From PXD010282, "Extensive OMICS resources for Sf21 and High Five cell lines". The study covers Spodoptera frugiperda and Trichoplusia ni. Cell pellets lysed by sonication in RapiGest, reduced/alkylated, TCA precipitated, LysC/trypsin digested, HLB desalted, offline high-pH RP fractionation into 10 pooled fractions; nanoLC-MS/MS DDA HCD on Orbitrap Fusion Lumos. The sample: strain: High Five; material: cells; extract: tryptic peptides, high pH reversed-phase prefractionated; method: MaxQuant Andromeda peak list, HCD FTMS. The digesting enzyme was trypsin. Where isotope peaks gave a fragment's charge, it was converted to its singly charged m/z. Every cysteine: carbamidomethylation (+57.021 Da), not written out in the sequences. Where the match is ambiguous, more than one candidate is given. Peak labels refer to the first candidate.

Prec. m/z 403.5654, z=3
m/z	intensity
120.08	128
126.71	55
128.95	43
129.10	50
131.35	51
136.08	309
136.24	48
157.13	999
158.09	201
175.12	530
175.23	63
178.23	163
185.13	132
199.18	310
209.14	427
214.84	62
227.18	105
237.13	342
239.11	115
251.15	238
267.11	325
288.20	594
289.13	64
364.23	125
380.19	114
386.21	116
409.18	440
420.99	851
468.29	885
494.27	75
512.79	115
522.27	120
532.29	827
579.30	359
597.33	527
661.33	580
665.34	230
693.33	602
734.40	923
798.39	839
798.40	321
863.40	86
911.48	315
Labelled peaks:
ion	m/z
y1	175.12
y2	288.20
y4	532.29
y5	661.33
y6	798.39
y7	911.48
y8++	512.79
b2	185.13
y1-NH3	158.09
y4-CH4SO	468.29
y6-CH4SO	734.40
a2	157.13
int(LLH)	364.23
int(LHE)	380.19
Hits:
* ALLLHEPM(ox)LR (prob. 99%)
Modified residues: oxidation on M8
Molecular formula: C54H93N15O14S
Calculated monoisotopic mass: 1207.6747 Da
Explained intensity: 52%
Neutral mass: 1207.674 Da